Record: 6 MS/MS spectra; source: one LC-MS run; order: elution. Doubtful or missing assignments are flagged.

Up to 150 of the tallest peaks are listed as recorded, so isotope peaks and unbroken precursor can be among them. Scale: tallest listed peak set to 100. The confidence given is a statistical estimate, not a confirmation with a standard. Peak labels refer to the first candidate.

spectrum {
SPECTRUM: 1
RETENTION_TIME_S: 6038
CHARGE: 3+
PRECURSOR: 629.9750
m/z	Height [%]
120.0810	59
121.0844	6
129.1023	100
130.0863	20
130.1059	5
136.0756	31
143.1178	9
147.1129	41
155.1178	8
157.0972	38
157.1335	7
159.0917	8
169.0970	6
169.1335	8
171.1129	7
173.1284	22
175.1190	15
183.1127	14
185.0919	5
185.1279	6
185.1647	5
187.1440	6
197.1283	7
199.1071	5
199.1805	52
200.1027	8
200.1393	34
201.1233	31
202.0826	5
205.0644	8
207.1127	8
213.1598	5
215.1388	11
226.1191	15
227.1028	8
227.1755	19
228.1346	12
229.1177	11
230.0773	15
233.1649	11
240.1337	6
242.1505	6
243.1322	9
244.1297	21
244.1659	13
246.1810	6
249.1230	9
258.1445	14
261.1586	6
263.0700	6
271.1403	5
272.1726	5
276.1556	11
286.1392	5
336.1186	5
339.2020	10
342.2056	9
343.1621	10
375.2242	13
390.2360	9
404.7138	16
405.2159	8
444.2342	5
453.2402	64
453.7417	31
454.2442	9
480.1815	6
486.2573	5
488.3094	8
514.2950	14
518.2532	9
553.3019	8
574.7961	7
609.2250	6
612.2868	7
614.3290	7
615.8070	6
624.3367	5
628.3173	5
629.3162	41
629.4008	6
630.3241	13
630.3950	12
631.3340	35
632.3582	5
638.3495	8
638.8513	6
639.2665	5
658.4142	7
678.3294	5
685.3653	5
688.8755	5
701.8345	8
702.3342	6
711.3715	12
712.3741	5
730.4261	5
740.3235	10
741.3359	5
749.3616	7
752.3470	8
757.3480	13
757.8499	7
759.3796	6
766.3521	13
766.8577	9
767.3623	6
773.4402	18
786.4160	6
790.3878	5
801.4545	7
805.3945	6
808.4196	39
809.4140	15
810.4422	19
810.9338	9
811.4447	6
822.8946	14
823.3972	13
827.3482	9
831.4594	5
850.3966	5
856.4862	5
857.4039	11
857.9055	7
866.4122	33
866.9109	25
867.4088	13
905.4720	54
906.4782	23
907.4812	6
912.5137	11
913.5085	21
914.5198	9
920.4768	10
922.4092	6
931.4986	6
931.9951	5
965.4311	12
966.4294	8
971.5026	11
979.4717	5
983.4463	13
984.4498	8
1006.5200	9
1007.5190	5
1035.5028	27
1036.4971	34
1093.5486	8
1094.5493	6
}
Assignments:
ion	m/z
y1 +K	147.11
y2 +V	246.18
y4 +GS	390.24
y5 +Y	553.30
y6 +A	624.34
y7 +S	711.37
y8 +P	808.42
y8^2+	404.71
y9 +P	905.47
y9^2+	453.24
y10 +T	1006.52
y11 +S	1093.55
y12^2+ +H	615.81
y14^2+ +GD	701.83
y15^2+ +E	766.35
y16^2+ +L	822.89
y17^2+ +S	866.41
b1 +(+43.01)-L	157.10
b2 +S	244.13
b4 +LE	486.26
b9	983.45
y1-NH3	130.09
y9-H2O^2+	444.23
y15-H2O^2+	757.35
y17-H2O^2+	857.40
b2-H2O	226.12
b3-H2O	339.20
b9-H2O	965.43
a1	129.10
int(TP-CO)	171.11
int(SL-CO)	173.13
int(SL-H2O)	183.11
int(PS)	185.09
int(TP)	199.11
int(SL)	201.12
int(LE-CO)	215.14
int(LE)	243.13
int(STP)	286.14
immonium Y	136.08
a1 iso1	130.11
y8^2+ iso1	405.22
y9^2+ iso1	453.74
y9^2+ iso2	454.24
y14^2+ iso1	702.33
y7 iso1	712.37
y15-H2O^2+ iso1	757.85
y15^2+ iso1	766.86
y15^2+ iso2	767.36
y16^2+ iso1	823.40
y17-H2O^2+ iso1	857.91
y17^2+ iso1	866.91
y17^2+ iso2	867.41
y9 iso1	906.48
y9 iso2	907.48
b9-H2O iso1	966.43
b9 iso1	984.45
y10 iso1	1007.52
y11 iso1	1094.55
Leading candidate: (+43.01)-LSLEGDHSTPPSAYGSVK
Assignment confidence: very likely, 90%
Next best: -
Mods: carbamylation on the N-terminus
Bond coverage: 15 of 17
Measured neutral mass: 1886.903 Da
Residues whose order the peaks leave open: G5-D6, G15-S16

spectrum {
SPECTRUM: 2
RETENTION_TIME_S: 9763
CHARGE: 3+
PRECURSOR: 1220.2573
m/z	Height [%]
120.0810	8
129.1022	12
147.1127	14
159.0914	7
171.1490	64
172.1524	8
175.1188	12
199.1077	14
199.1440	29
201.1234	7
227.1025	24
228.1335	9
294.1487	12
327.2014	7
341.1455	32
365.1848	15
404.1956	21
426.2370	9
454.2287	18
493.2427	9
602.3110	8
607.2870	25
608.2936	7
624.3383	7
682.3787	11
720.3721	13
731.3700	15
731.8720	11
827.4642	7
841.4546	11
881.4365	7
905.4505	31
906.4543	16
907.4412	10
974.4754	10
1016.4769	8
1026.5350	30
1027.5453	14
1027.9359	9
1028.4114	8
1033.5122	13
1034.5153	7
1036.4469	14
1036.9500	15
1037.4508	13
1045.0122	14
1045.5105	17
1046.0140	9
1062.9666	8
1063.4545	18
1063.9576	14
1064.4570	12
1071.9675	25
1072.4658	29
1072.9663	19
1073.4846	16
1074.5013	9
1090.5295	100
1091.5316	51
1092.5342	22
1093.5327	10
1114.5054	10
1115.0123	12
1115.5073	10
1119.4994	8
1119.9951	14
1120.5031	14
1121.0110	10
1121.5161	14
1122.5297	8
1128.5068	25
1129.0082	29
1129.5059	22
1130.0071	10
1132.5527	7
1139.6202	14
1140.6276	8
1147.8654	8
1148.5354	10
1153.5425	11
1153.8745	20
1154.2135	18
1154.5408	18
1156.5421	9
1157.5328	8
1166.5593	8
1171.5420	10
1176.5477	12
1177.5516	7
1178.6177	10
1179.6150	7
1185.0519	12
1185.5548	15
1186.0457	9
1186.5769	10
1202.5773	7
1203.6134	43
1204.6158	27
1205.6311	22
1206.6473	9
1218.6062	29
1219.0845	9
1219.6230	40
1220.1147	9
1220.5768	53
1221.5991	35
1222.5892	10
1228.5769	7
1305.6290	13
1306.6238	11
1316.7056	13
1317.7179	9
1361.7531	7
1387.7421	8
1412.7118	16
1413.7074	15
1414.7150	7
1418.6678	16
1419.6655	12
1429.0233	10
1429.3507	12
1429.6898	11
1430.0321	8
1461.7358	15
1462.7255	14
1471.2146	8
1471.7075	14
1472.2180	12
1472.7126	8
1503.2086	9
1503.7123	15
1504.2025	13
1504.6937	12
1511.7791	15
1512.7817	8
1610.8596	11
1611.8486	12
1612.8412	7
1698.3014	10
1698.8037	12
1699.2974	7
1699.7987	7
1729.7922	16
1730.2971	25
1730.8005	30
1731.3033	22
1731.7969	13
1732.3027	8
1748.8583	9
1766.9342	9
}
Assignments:
ion	m/z
y1 +K	147.11
y2 +M(+15.99)	294.15
y3 +A	365.18
y4 +Q	493.24
y5 +N	607.29
y6 +L	720.37
y8 +GQ	905.45
y9 +Q	1033.51
y10 +G	1090.53
y11 +I	1203.61
y11^2+	602.31
y12 +L	1316.71
y13 +A	1387.74
y32^3+	1154.21
b2 +VV	199.14
b23^2+	1228.58
y1-H2O	129.10
y8-CH4SO	841.45
y9-NH3	1016.48
y10-CH4SO	1026.54
y11-CH4SO	1139.62
y11-NH3	1186.58
a2	171.15
int(PEN)	341.15
int(PENL)	454.23
int(PENLGL)	624.34
a2 iso1	172.15
y5 iso1	608.29
y8 iso1	906.45
y10-CH4SO iso1	1027.55
y9 iso1	1034.52
y10 iso1	1091.53
y10 iso2	1092.53
y10 iso3	1093.53
y11-CH4SO iso1	1140.63
y32^3+ iso1	1154.54
y11 iso1	1204.62
y12 iso1	1317.72
Leading candidate: VVPENLGLQEGTHELCYNTACALIGQGQLNQAM(+15.99)K
Assignment confidence: very likely, 90%
Next best: -
Mods: oxidation on M33
Bond coverage: 13 of 33
Measured neutral mass: 3657.750 Da
Residues whose order the peaks leave open: P3-C21, G27-Q28

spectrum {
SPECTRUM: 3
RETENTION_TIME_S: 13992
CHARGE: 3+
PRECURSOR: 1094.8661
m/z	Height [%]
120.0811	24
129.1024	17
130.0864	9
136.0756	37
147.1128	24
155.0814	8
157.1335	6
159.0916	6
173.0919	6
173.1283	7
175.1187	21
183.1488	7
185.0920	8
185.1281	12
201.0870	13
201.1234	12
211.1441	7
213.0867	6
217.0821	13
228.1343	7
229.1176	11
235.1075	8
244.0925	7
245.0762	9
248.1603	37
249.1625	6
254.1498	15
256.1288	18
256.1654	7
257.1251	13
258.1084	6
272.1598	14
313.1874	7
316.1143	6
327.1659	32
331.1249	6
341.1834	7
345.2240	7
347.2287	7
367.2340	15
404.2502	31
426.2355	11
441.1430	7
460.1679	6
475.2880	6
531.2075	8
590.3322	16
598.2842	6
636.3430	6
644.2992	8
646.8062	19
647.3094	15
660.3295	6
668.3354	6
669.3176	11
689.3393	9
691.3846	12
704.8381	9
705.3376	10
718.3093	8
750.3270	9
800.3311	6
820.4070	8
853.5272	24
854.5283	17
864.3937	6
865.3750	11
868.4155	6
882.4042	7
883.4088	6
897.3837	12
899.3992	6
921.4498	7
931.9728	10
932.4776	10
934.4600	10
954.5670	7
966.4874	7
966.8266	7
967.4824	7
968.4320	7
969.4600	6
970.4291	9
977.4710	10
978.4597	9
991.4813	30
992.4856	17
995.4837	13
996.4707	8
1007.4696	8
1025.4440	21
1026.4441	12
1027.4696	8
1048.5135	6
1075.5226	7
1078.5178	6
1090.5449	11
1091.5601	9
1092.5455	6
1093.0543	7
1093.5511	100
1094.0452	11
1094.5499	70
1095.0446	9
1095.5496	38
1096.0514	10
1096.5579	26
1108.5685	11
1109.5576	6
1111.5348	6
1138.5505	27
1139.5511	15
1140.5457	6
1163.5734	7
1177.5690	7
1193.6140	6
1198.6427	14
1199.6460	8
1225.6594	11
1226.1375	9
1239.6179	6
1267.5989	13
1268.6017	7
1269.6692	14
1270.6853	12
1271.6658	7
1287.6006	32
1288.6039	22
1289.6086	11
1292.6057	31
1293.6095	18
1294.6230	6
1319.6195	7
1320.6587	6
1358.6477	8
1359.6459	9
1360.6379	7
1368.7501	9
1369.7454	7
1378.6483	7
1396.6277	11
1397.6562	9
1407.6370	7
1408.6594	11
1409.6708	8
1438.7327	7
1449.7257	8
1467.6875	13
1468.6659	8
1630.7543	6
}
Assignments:
ion	m/z
y1 +R	175.12
y6	750.33
y7 +F	897.38
y8 +A	968.43
y9 +G	1025.44
y10 +L	1138.55
y11^2+ +G	598.28
y12 +P	1292.61
y12^2+	646.81
y13 +D	1407.64
b2 +SE	217.08
b6	689.34
b9 +LEM(+15.99)	1078.52
b10 +V	1177.57
y27-H2O^2+	1467.69
b12-H2O	1359.65
int(GLG)	228.13
int(AGQ)	257.13
immonium F	120.08
immonium Y	136.08
y12^2+ iso1	647.31
y9 iso1	1026.44
y10 iso1	1139.55
y10 iso2	1140.55
y12 iso1	1293.61
y12 iso2	1294.62
b12-H2O iso1	1360.64
Leading candidate: SELPYVLEM(+15.99)VAELAGQQDPGLGAFSC(+57.02)QEAR with an M+1 precursor
Assignment confidence: very likely, 85%
Next best: none of these, long shot, 15%
Mods: oxidation on M9 and carbamidomethylation on C26
Bond coverage: 13 of 29
Measured neutral mass: 3281.576 Da (M+1 peak)
Residues whose order the peaks leave open: S1-E2, L3-V6, L7-M9, A11-Q17, S25-A29

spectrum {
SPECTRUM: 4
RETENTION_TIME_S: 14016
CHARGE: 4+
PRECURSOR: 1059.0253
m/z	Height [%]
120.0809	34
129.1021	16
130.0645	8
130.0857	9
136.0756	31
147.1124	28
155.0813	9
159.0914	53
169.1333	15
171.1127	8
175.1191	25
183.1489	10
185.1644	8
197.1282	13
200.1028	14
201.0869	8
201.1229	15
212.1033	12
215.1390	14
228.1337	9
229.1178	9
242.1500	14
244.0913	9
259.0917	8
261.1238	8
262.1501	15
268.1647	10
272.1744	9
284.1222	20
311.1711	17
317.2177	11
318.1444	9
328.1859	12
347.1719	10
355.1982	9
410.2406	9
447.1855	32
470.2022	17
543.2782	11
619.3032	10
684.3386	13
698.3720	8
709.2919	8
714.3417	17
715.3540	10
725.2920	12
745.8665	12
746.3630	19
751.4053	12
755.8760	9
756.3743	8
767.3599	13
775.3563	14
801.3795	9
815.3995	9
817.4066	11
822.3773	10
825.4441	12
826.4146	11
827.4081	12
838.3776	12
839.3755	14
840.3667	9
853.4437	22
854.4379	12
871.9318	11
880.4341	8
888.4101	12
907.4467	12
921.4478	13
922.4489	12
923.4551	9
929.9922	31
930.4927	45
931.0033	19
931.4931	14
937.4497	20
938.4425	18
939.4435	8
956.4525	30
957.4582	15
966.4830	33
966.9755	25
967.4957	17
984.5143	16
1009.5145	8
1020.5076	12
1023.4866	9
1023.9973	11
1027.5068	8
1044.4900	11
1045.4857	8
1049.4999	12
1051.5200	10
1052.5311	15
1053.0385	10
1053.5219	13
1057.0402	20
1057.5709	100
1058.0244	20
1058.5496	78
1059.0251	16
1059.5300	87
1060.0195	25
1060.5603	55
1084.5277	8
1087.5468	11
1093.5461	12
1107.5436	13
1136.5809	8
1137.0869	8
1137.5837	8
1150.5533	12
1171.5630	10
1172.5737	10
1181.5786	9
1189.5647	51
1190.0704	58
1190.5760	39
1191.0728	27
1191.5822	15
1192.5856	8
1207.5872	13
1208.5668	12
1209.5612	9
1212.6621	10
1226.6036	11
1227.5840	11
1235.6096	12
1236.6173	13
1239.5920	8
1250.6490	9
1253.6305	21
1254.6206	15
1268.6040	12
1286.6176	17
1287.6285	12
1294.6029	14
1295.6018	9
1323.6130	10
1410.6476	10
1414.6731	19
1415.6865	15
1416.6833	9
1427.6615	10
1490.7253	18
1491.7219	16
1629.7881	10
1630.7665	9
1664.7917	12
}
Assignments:
ion	m/z
y1 +K	147.11
y3 +GL	317.22
y8	907.45
y10 +GW	1150.55
y11 +G	1207.59
y12 +S	1294.60
y14 +PV	1490.73
y14^2+	745.87
y16 +SS	1664.79
y19^2+ +PGI	966.48
y23^2+	1189.56
b3 +VLD	328.19
b6 +IQE	698.37
b7 +E	827.41
b8 +E	956.45
b11 +PSI	1253.63
y1-H2O	129.10
y1-NH3	130.09
y17-H2O^2+	880.43
y31-NH3^2+	1629.79
b11-H2O	1235.61
a2	185.16
int(PGI)	268.16
int(GEP)	284.12
int(PYG)	318.14
int(PGIS)	355.20
int(PYGE)	447.19
int(PSIWAE)	684.34
immonium Y	136.08
immonium W	159.09
y14^2+ iso1	746.36
b8 iso1	957.46
y23^2+ iso1	1190.07
y23^2+ iso2	1190.58
y23^2+ iso3	1191.07
b11-H2O iso1	1236.62
y12 iso1	1295.60
y14 iso1	1491.72
Leading candidate: VLDIQEEEPSIWAETIPYGEPGISSPVSGGWDTSTWGLK with an M+2 precursor
Assignment confidence: very likely, 90%
Next best: -
Mods: none
Bond coverage: 15 of 38
Measured neutral mass: 4232.072 Da (M+2 peak)
Residues whose order the peaks leave open: V1-D3, I4-E6, P9-I11, W12-I16, P17-E20, P21-I23, P26-V27, G30-W31, D32-W36, G37-L38

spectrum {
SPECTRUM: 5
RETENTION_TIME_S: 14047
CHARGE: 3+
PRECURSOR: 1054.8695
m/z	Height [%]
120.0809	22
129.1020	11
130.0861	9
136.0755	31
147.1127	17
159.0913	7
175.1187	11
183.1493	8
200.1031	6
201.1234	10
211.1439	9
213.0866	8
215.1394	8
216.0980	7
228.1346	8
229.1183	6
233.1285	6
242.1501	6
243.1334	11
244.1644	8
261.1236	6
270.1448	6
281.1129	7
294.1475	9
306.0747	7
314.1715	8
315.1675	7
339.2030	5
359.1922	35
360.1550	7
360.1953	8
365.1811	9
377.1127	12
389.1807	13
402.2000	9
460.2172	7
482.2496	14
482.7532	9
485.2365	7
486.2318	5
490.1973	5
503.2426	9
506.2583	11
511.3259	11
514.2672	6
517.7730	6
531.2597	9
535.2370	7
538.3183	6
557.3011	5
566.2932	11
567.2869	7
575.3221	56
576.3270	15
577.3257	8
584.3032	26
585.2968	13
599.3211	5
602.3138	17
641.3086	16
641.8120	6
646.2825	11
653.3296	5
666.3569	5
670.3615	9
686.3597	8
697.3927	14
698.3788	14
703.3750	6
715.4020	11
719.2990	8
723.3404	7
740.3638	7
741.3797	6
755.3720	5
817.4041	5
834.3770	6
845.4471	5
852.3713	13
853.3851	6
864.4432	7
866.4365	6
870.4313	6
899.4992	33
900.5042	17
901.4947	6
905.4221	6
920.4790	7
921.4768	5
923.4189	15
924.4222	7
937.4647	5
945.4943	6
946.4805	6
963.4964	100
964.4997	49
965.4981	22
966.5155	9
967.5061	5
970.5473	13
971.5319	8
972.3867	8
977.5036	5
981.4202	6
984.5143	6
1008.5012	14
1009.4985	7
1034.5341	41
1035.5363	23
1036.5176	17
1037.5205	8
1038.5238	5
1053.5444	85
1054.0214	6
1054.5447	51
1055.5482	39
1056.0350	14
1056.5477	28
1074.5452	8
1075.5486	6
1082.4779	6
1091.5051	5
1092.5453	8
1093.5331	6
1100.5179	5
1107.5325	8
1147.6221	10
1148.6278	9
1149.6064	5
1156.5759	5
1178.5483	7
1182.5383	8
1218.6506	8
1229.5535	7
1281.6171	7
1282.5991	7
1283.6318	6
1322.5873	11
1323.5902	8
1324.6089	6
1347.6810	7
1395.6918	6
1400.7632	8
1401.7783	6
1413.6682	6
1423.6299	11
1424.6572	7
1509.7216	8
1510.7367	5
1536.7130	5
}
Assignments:
ion	m/z
y1 +K	147.11
y2 +M(+15.99)	294.15
y3 +A	365.18
y5 +PL	575.32
y6 +Q	703.38
y7 +Y	866.44
y8^2+ +P	482.25
y9 +A	1034.53
y9^2+	517.77
y10 +L	1147.62
y11 +A	1218.65
y12 +E	1347.68
b4	402.20
b5 +T	503.24
b6 +V	602.31
b7 +I	715.40
b9 +FT	963.50
b10 +E	1092.55
y1-H2O	129.10
y1-NH3	130.09
y5-CH4SO	511.33
y6-NH3	686.36
y8-CH4SO	899.50
y16-H2O^2+	920.48
y19-NH3^2+	1091.51
b3-H2O	270.14
b5-H2O	485.24
b6-H2O	584.30
b6-NH3	585.30
b7-H2O	697.39
b7-NH3	698.38
b8-NH3	845.45
b9-H2O	945.49
b9-NH3	946.48
b10-H2O	1074.55
int(PL-CO)	183.15
int(SL)	201.12
int(PL)	211.14
int(PD)	213.09
int(LE-CO)	215.14
int(NT)	216.10
int(LN)	228.13
int(PY-CO)	233.13
int(LE)	243.13
int(PY)	261.12
int(LEA)	314.17
int(SLN)	315.17
int(QPL)	339.20
int(PDF)	360.16
int(PYQ)	389.18
int(APYQ)	460.22
int(PYQP)	486.23
int(PYQPL)	599.32
immonium F	120.08
immonium Y	136.08
y8^2+ iso1	482.75
y5 iso1	576.33
y5 iso2	577.33
y8-CH4SO iso1	900.50
b9 iso1	964.50
b9 iso2	965.50
y9 iso1	1035.54
b10-H2O iso1	1075.55
y10 iso1	1148.63
Leading candidate: SSLNTVIFTEPDFSYLEALAPYQPLAM(+15.99)K with an M+1 precursor
Assignment confidence: near certain, 99%
Next best: -
Mods: oxidation on M27
Bond coverage: 17 of 27
Measured neutral mass: 3161.587 Da (M+1 peak)
Residues whose order the peaks leave open: S1-N4, F8-T9, P11-L16, P24-L25

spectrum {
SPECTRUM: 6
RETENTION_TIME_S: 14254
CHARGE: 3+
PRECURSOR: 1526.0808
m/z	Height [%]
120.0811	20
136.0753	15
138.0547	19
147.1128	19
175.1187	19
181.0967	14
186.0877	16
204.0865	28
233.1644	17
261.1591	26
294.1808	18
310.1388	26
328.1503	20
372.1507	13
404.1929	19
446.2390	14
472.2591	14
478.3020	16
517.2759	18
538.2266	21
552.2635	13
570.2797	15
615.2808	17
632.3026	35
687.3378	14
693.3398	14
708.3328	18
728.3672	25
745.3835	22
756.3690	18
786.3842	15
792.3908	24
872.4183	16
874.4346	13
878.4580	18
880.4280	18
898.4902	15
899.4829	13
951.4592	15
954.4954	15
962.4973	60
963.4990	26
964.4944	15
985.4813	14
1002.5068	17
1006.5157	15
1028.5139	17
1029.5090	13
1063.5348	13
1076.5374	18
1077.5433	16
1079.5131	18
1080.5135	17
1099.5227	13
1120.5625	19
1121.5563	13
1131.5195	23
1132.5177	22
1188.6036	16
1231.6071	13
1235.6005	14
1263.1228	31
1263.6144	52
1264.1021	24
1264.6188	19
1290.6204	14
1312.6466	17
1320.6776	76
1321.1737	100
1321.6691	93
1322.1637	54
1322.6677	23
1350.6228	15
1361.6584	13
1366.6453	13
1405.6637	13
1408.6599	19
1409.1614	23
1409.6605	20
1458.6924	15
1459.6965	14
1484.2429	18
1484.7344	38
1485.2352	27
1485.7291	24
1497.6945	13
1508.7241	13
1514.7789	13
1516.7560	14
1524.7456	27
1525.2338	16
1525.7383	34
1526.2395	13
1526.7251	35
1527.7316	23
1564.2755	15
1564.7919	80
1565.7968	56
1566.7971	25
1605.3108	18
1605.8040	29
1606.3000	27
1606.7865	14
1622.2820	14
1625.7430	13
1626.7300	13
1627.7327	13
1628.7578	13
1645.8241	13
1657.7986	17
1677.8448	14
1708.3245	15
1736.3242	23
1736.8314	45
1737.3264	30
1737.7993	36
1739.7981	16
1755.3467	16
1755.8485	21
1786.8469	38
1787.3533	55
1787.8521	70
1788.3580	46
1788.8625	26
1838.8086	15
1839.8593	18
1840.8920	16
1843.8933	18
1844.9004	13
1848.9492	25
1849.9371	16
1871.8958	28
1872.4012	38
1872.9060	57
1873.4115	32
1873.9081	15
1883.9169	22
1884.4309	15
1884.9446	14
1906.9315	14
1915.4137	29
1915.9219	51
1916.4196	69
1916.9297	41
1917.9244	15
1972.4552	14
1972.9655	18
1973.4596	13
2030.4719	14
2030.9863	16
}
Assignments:
ion	m/z
y1 +K	147.11
y2 +F	294.18
y7	878.46
y13	1508.72
y18^2+	1028.51
y24^2+	1366.65
b12	1484.73
y8-NH3	962.50
y11-H2O^2+	632.30
b32-H2O^2+	1839.86
immonium F	120.08
immonium Y	136.08
y8-NH3 iso1	963.50
y8-NH3 iso2	964.49
b12 iso1	1485.73
Leading candidate: EILMHTKEM(+15.99)VQKMNLEVIYGDTDSIMINTNSTNLEEVFK with an M+2 precursor
Assignment confidence: long shot, 25%
Next best: EILM(+15.99)HTKEMVQKMNLEVIYGDTDSIMINTNSTNLEEVFK with an M+2 precursor, long shot, 5%; EILMHTKEMVQKM(+15.99)NLEVIYGDTDSIMINTNSTNLEEVFK with an M+2 precursor, long shot, 5%; none of these, likely, 65%
Measured neutral mass: 4575.221 Da (M+2 peak)

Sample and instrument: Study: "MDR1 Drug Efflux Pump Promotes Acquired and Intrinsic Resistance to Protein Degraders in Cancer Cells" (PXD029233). In terms of species, the sample is from Homo sapiens. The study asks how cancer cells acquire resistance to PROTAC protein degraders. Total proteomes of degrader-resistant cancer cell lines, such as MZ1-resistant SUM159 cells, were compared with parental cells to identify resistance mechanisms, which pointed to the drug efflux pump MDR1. The sample: strain: SUM159; material: cancer cells; resistance: MZ1-resistant; extract: total proteome. Protein cleavage by trypsin. Acquired with HCD fragmentation.